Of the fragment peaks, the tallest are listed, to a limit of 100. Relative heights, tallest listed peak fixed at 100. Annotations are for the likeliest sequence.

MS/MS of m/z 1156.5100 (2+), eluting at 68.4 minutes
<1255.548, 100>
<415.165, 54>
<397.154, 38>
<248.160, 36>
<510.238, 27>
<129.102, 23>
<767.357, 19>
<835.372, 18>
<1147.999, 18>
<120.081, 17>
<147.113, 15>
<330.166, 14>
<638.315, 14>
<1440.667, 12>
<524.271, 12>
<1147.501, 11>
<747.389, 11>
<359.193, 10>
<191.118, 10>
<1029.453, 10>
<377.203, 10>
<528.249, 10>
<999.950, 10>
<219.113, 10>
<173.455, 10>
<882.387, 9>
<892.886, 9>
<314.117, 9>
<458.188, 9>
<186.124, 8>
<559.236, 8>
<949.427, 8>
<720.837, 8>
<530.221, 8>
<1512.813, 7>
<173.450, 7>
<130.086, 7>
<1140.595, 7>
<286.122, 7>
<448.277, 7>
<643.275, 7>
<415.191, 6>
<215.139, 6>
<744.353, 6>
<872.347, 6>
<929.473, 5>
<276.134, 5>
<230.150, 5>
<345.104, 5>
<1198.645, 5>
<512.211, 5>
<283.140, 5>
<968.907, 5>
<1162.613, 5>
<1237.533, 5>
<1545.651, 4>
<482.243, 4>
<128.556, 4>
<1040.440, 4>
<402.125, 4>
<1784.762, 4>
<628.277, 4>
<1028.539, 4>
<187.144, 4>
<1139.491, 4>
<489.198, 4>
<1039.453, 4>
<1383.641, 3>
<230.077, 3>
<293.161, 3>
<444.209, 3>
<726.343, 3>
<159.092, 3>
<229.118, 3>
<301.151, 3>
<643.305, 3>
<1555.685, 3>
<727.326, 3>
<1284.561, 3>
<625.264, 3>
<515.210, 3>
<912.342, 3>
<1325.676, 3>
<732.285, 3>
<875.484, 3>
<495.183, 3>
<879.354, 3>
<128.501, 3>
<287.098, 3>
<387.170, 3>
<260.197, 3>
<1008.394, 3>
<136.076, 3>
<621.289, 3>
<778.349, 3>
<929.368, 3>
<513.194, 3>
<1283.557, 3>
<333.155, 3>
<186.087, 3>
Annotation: y(1)+ +K = 147.113, y(2)+ +T = 248.160, y(3)+ +E = 377.203, y(4)+ +F = 524.271, y(5)+ +N = 638.315, y(6)+ +E = 767.357, y(7)+ +D = 882.387, y(8)+ +F = 1029.453, y(10)+ +PE = 1255.548, y(10)++ = 628.277, y(11)+ +K = 1383.641, y(12)+ +G = 1440.667, y(12)++ = 720.837, y(13)+ +D = 1555.685, y(13)++ = 778.349, y(14)++ +N = 835.372, y(15)+ +D = 1784.762, y(15)++ = 892.886, y(16)++ +L = 949.427, y(17)++ +T = 999.950, b(3)+ +C(+39.99)GI = 314.117, b(4)+ +T = 415.165, b(5)+ +L = 528.249, b(6)+ +D = 643.275, b(8)+ +ND = 872.347, b(9)+ +G = 929.368, b(12)+ +KPE = 1283.557, b(14)+ +FD = 1545.651, y(1)-H2O+ = 129.102, y(1)-NH3+ = 130.086, y(2)-H2O+ = 230.150, y(3)-H2O+ = 359.193, y(5)-NH3+ = 621.289, y(10)-H2O+ = 1237.533, b(4)-H2O+ = 397.154, b(5)-H2O+ = 510.238, b(6)-H2O+ = 625.264, b(9)-NH3+ = 912.342, b(10)-H2O+ = 1039.453, b(10)-NH3+ = 1040.440, a(3)+ = 286.122, a(4)+ = 387.170, parent-H2O++ = 1147.501, parent-NH3++ = 1147.999, GK internal = 186.124, IT-CO internal = 187.144, IT internal = 215.139, LD internal = 229.118, DN internal = 230.077, NDG internal = 287.098, DGK internal = 301.151, TLD internal = 330.166, DND internal = 345.104, DNDG internal = 402.125, NDGK internal = 415.191, TLDN internal = 444.209, LDND internal = 458.188, PEFD internal = 489.198, PEFDEN internal = 732.285, imm F = 120.081, b(12)+ iso1 = 1284.561
Best match: C(+39.99)GITLDNDGKPEFDENFETK (likely, 70%)

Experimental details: Organisms in this study: Sulfurospirillum multivorans and Sulfurospirillum cavolei NBRC 109482. Sample conditions: material: cells; extract: crude extract, short SDS gel cleanup. Digestion enzyme: trypsin. Instrument: Orbitrap Fusion, HCD.